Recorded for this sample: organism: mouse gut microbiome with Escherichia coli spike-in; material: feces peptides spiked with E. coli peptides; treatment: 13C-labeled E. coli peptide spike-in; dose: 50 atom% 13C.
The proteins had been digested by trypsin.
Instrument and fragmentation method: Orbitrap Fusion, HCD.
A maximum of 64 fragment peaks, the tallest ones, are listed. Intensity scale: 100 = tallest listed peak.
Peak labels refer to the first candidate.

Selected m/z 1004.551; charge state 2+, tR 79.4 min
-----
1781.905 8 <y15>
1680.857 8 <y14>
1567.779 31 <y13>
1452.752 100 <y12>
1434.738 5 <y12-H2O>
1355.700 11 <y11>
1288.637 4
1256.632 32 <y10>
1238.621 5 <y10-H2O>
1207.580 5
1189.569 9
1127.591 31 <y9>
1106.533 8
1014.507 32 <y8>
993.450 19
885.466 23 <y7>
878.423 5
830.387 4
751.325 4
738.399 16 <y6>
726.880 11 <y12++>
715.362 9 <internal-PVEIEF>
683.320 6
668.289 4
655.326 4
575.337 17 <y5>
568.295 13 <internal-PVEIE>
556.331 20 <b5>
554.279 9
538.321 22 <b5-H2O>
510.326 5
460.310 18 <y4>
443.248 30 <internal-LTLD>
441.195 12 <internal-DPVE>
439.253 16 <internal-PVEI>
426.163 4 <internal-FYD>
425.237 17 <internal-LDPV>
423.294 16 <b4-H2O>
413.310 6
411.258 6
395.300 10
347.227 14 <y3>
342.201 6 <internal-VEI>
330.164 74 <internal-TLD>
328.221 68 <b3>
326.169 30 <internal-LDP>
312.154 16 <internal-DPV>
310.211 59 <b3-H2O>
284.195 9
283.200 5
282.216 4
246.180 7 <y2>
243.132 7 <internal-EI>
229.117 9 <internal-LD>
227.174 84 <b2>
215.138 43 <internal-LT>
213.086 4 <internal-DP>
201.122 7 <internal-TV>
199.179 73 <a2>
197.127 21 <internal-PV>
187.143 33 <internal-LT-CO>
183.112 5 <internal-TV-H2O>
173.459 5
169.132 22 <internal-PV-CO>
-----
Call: ILTLDPVEIEFYDLTVK
Assignment confidence: very strong, 99%
Alternative assignments: none close
Intensity explained: 89% | Bonds covered: 14 of 16 | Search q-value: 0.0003 | Order not fixed by the main ion series: V16-K17